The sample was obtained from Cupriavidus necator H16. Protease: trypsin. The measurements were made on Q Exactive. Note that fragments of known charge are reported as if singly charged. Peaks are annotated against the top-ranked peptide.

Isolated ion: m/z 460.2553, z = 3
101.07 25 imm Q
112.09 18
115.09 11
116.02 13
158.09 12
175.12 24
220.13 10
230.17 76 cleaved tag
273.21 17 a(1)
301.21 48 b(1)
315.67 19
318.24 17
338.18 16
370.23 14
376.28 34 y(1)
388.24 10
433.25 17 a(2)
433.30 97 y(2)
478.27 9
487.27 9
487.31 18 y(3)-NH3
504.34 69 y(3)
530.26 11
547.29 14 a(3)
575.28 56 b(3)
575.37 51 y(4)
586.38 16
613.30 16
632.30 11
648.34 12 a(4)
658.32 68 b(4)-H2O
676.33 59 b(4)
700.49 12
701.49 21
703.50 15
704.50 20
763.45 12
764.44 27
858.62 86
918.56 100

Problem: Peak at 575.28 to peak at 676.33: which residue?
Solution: The separation is 101.05, consistent with threonine (T) at residue mass 101.05.

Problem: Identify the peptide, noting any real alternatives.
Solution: (+229.16)-AC(+57.02)NTQAAGK(+229.16), 0.99

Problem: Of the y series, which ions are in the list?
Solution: y1, y2, y3 and y4.